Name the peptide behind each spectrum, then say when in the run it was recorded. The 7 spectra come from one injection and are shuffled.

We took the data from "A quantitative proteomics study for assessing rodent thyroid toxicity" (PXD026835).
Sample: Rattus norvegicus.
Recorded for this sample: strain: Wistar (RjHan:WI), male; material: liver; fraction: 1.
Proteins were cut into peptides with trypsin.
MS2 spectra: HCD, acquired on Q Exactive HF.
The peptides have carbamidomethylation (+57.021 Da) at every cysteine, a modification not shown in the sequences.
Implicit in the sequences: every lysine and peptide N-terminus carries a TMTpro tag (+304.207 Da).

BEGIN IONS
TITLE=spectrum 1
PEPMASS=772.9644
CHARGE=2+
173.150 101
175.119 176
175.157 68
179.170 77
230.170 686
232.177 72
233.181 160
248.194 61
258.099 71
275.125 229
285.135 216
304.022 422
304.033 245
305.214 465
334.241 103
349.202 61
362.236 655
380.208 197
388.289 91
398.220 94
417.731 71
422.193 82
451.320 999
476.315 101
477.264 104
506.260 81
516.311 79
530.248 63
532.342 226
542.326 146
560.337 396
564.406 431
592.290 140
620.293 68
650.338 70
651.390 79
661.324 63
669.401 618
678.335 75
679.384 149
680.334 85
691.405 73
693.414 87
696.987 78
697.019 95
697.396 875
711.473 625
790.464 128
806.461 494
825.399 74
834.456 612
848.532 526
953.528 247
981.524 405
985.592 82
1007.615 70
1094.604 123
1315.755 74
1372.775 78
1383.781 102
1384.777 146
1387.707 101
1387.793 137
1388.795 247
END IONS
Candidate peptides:
1) GPTHHFIK 99%
Peaks accounted for:
mz,ion
275.125,int. HH
285.135,int. HF
305.214,tag ion
334.241,a1
349.202,b4 2+
362.236,b1
398.220,int. HFI
417.731,b5 2+
422.193,int. HHF
451.320,y1
532.342,a3
542.326,b3-H2O
560.337,b3
564.406,y2
620.293,int. PTHHF
669.401,a4
679.384,b4-H2O
697.396,b4
711.473,y3
806.461,a5
834.456,b5
848.532,y4
953.528,a6
981.524,b6
985.592,y5
1094.604,b7
RT: 35.2 min

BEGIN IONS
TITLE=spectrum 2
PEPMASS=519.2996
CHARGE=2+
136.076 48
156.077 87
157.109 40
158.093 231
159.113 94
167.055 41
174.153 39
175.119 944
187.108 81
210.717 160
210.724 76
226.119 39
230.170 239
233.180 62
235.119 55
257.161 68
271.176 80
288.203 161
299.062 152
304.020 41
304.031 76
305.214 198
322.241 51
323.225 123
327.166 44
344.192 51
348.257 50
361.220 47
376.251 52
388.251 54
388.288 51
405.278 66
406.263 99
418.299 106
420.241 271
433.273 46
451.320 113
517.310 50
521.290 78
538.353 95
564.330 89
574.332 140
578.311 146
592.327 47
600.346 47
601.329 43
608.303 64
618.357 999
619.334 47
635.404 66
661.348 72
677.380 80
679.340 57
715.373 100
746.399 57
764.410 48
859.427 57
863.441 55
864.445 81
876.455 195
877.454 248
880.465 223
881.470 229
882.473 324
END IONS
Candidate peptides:
1) DTGVSVR 99%
Peaks accounted for:
mz,ion
157.109,y1-H2O
158.093,y1-NH3
175.119,y1
257.161,y2-NH3
305.214,tag ion
344.192,y3-NH3
361.220,y3
420.241,b1
517.310,y5
521.290,b2
578.311,b3
600.346,y6-H2O
601.329,y6-NH3
618.357,y6
677.380,b4
746.399,b5-H2O
764.410,b5
RT: 31.0 min

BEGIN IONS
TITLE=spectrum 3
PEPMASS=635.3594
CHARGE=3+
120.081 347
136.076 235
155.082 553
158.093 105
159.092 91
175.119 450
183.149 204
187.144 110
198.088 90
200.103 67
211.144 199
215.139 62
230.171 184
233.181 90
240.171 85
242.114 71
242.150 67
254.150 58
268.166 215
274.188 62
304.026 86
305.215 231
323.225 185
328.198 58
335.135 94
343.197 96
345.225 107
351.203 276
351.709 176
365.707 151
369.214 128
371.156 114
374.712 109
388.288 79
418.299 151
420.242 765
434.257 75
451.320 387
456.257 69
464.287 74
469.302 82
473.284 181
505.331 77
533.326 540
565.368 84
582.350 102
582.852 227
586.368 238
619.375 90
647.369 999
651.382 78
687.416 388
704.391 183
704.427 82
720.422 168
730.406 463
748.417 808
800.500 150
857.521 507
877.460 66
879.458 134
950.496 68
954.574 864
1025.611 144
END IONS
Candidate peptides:
1) DLNTMAPGLTIQAVR 99%
Peaks accounted for:
mz,ion
155.082,int. PG
158.093,y1-NH3
175.119,y1
187.144,int. LT-CO
200.103,int. QA
215.139,int. LT
242.150,int. IQ
268.166,int. PGL
274.188,y2
305.215,tag ion
328.198,y3-NH3
343.197,int. TIQ
345.225,y3
369.214,int. PGLT
420.242,b1
456.257,y4-NH3
473.284,y4
505.331,a2
533.326,b2
586.368,y5
619.375,a3
647.369,b3
687.416,y6
720.422,a4
730.406,b4-H2O
748.417,b4
800.500,y7
857.521,y8
879.458,b5
950.496,b6
954.574,y9
1025.611,y10
RT: 85.3 min

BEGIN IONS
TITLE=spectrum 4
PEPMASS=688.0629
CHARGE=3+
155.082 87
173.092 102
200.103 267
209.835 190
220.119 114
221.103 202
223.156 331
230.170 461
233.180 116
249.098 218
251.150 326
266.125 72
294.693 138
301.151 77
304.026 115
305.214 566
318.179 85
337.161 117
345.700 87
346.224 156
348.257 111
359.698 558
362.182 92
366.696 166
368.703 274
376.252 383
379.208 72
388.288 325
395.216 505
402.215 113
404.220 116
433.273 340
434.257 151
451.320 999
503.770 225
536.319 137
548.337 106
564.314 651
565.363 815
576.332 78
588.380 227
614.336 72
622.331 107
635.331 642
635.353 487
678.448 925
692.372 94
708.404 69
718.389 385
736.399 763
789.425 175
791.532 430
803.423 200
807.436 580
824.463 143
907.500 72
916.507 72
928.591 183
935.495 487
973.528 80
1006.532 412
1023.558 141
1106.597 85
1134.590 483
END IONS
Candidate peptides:
1) AGMATAQAQHLLNK 99%
Peaks accounted for:
mz,ion
155.082,int. AT-H2O
173.092,int. AT
200.103,int. AQ
223.156,int. HL-CO
251.150,int. HL
266.125,int. QH
301.151,int. TAQ
305.214,tag ion
337.161,int. AQH
348.257,a1
376.252,b1
379.208,int. QHL
433.273,b2
451.320,y1
536.319,a3
548.337,y2-NH3
564.314,b3
565.363,y2
635.353,b4
678.448,y3
708.404,a5
718.389,b5-H2O
736.399,b5
789.425,b6-H2O
791.532,y4
807.436,b6
907.500,a7
928.591,y5
935.495,b7
1006.532,b8
1106.597,a9
1134.590,b9
RT: 64.8 min

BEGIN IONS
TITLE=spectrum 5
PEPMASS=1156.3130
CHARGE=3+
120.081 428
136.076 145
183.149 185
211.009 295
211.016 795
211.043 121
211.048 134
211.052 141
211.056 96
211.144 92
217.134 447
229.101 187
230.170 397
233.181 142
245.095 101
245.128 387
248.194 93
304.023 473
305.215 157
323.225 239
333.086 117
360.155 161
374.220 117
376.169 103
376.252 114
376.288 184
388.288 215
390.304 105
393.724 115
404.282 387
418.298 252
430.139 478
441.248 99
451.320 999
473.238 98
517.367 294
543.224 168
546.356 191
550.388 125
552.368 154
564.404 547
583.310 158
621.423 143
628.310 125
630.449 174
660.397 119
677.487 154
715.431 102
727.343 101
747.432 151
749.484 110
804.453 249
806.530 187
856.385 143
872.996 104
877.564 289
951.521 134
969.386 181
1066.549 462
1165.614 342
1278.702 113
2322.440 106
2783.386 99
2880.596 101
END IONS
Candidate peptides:
1) LQNSGFDVILADPFIPCGDLLAEILK 99%
Peaks accounted for:
mz,ion
120.081,immonium F
305.215,tag ion
333.086,int. CGD
360.155,int. DPF
390.304,a1
418.298,b1
430.139,int. PCGD
451.320,y1
473.238,int. DPFI
543.224,int. PCGDL
546.356,b2
552.368,y7 2+
564.404,y2
660.397,b3
677.487,y3
747.432,b4
804.453,b5
806.530,y4
877.564,y5
951.521,b6
1066.549,b7
1165.614,b8
1278.702,b9
RT: 131.7 min

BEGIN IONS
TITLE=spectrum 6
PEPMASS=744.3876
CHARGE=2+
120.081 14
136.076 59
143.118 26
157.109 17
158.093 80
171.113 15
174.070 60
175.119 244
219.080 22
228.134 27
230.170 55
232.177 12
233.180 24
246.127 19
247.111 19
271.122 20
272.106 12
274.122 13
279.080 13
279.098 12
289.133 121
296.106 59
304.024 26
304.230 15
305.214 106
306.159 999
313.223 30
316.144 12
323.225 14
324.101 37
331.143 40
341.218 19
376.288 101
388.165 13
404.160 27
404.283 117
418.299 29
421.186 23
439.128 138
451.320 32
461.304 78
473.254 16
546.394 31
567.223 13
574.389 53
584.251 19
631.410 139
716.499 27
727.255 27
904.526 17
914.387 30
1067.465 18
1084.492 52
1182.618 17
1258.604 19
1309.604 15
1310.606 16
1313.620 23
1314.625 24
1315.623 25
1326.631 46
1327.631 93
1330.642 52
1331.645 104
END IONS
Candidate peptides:
1) VGLGICYDMR 99%
Peaks accounted for:
mz,ion
136.076,immonium Y
143.118,int. GL-CO
157.109,y1-H2O
158.093,y1-NH3
171.113,int. GL
175.119,y1
228.134,int. GLG
246.127,int. IC-CO
274.122,int. IC
279.098,int. YD
289.133,y2-NH3
296.106,int. CY-CO
305.214,tag ion
306.159,y2
324.101,int. CY
331.143,int. GIC
341.218,int. GLGI
376.288,a1
404.160,y3-NH3
404.283,b1
421.186,y3
439.128,int. CYD
461.304,b2
546.394,a3
567.223,y4-NH3
574.389,b3
584.251,y4
631.410,b4
727.255,y5-NH3
904.526,b6
914.387,y7
1067.465,y9-NH3
1084.492,y9
1182.618,b8
RT: 76.2 min

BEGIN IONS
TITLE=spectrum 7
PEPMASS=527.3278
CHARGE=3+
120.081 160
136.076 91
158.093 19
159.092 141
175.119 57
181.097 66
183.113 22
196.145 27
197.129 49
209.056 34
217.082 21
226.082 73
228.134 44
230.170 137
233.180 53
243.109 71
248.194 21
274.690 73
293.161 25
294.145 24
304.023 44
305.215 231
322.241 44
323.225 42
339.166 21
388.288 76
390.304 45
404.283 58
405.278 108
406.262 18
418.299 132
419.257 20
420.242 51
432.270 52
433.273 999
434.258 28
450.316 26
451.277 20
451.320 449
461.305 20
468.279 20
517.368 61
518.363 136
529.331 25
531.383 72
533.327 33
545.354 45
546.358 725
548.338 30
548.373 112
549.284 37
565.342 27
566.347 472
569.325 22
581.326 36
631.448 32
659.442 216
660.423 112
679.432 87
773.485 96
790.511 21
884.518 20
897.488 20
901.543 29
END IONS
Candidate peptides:
1) QILNQIDK 99%
Peaks accounted for:
mz,ion
228.134,int. LN
243.109,int. NQ
305.215,tag ion
405.278,a1
433.273,b1
451.320,y1
518.363,a2
529.331,b2-NH3
546.358,b2
548.338,y2-H2O
566.347,y2
631.448,a3
659.442,b3
679.432,y3
773.485,b4
884.518,b5-NH3
901.543,b5
RT: 68.9 min